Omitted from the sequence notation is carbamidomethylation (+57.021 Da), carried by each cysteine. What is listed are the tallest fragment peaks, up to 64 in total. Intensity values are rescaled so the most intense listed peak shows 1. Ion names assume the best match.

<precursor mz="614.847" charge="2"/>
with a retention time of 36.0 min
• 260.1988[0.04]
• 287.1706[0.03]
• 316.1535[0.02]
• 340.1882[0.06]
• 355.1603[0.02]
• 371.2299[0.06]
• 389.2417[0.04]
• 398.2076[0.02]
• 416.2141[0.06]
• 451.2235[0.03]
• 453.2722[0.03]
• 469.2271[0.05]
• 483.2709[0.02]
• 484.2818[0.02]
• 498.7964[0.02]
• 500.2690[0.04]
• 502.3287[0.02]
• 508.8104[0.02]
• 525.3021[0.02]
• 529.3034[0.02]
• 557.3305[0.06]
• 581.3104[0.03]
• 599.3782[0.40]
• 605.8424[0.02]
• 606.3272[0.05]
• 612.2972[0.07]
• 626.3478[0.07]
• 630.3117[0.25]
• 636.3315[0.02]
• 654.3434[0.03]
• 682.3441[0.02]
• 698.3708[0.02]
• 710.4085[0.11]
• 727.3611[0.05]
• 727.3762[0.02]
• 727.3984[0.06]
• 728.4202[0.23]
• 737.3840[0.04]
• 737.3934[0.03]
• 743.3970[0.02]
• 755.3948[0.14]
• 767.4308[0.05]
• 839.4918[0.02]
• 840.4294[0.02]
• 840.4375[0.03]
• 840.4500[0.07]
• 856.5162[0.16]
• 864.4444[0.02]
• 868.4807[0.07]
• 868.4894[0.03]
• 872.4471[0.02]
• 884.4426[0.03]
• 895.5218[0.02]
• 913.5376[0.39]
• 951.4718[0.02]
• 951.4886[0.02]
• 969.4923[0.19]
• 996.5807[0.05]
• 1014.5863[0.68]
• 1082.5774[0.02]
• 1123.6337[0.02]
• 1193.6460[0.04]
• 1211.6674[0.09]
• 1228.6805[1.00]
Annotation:
y2+ +IK 260.1988
y3+ +E 389.2417
y4+ +I 502.3287
y5+ +P 599.3782
y6+ +E 728.4202
y7+ +K 856.5162
y8+ +G 913.5376
y9+ +T 1014.5863
y10++ +V 557.3305
b3+ +DVT 316.1535
b6+ +GKE 630.3117
b7+ +P 727.3611
b8+ +I 840.4500
b9+ +E 969.4923
b10+ +I 1082.5774
y3-H2O+ 371.2299
y6-H2O+ 710.4085
y7-NH3+ 839.4918
y8-H2O+ 895.5218
y9-H2O+ 996.5807
y9-H2O++ 498.7964
b4-H2O+ 355.1603
b6-H2O+ 612.2972
prec-H2O++ 605.8424
prec-NH3++ 606.3272
prec+ 1228.6805
internal TGK 287.1706
internal EPI 340.1882
internal TGKE 416.2141
internal PIEI 453.2722
ID: DVTGKEPIEIK, high
Formula: C54H93N13O19
Theoretical neutral mass: 1227.6711 Da
Measured neutral mass: 1227.679 Da
Cleavage: one end was not made by the enzyme

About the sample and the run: Sample species: Chryseobacterium nematophagum. The sample: material: culture supernatant (secreted proteins); time: overnight culture; extract: TCA precipitation. The digest was prepared with trypsin. Which instrument? timsTOF HT.